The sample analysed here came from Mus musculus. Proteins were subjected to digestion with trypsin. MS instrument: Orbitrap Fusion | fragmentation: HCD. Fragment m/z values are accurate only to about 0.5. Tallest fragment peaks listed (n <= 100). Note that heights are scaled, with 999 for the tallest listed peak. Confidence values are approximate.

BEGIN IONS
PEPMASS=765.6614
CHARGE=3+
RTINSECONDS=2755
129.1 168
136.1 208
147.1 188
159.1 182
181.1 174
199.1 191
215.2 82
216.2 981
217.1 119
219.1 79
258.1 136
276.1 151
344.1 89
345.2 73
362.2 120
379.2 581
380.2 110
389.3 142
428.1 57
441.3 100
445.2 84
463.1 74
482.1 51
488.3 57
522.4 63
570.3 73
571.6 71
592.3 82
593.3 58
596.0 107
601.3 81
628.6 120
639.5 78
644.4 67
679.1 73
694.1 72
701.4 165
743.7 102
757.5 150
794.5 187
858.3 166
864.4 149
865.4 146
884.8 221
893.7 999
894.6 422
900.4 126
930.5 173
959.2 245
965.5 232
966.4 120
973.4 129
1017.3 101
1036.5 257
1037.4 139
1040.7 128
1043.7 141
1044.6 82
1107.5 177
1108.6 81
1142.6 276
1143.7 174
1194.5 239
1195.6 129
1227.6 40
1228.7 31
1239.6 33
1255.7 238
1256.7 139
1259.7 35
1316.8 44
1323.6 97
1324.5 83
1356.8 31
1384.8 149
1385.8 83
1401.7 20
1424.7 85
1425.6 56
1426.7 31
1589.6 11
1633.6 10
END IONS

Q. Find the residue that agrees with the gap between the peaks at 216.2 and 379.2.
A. Observed difference: 163.0. Matching residue: tyrosine (Y). Residue mass: 163.1.

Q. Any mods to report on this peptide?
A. Negative.

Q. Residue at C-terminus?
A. Arginine, symbol R.

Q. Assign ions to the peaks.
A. 441.3 y3 +HER; 570.3 y4 +E; 701.4 y5 +M; 864.4 y6 +Y; 965.5 y7 +T; 1036.5 y8 +A; 1107.5 y9 +A; 1194.5 y10 +S; 1323.6 y11 +E; 1424.7 y12 +T; 794.5 y13++ +Y; 893.7 y15++ +PT; 596.0 y15+++; 959.2 y16++ +M; 1040.7 y17++ +Y; 694.1 y17+++; 216.2 b2 +SQ; 379.2 b3 +Y; 1259.7 b11; 199.1 b2-NH3; 362.2 b3-NH3; 482.1 a4; 136.1 immonium Y; 380.2 b3 isotope; 966.4 y7 isotope; 1037.4 y8 isotope; 1108.6 y9 isotope; 1195.6 y10 isotope; 1324.5 y11 isotope; 1425.6 y12 isotope

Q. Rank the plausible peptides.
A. SQYMPTYTESAATYMEHER (prob. 0.99)